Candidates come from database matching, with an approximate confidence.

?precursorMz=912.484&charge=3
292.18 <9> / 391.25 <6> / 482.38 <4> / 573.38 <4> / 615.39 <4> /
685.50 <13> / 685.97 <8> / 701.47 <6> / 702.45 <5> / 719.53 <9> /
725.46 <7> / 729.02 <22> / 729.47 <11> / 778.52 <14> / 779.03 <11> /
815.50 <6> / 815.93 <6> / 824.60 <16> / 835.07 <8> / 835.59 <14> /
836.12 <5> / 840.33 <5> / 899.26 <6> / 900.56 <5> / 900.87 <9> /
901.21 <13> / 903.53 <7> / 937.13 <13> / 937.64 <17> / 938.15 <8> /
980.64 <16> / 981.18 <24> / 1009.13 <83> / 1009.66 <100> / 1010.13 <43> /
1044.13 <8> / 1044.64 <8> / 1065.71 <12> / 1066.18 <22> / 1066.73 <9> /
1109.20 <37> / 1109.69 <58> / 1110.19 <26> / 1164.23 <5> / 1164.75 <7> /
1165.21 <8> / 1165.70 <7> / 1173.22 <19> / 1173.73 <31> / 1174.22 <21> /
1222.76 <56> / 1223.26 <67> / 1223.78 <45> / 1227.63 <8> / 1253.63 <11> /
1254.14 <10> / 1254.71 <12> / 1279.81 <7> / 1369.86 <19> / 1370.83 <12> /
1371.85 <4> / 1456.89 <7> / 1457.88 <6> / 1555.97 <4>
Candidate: YQVQSLGSGFIVSPDGYIVTAAHVVK, probability 0.99
PTMs: none
Molecular formula: C126H195N31O37
Theoretical neutral mass: 2734.4330 Da
Bond coverage: 15 of 25
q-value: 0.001
From protein: Probable periplasmic serine endoprotease DegP-like (BAE27_02835, A0A1E7YQD3)
Species: Acidithiobacillus caldus
Measured neutral mass: 2734.430 Da
Peak annotations: {"y4": 482.38, "y7": 725.46, "y8": 824.60, "y9": 937.64, "y13": 1369.86, "y13²⁺": 685.50, "y14": 1456.89, "y14²⁺": 729.02, "y15": 1555.97, "y15²⁺": 778.52, "y16²⁺": 835.07, "y18²⁺": 937.13, "y19²⁺": 980.64, "y20²⁺": 1009.13, "y21²⁺": 1065.71, "y22²⁺": 1109.20, "y23²⁺": 1173.22, "y24²⁺": 1222.76, "b2": 292.18, "b3": 391.25, "b6": 719.53, "b12": 1279.81, "y12-H2O": 1254.71, "y23-H2O²⁺": 1164.23, "b6-H2O": 701.47, "b9-NH3": 903.53, "y13 13C": 1370.83, "y14 13C": 1457.88}

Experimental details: The sample originates from Acidithiobacillus caldus. Part of a biomining project studying planktonic and mineral-attached (biofilm) cells of acidophilic bacteria during chalcopyrite bioleaching, alone or in combinations and inoculation orders. This dataset holds proteomes of planktonic Acidithiobacillus caldus cells. Experimental condition: material: planktonic cells. Proteolysis: trypsin. Measurements were performed with LTQ Orbitrap Elite as the instrument. Fragment m/z values are accurate only to about 0.5.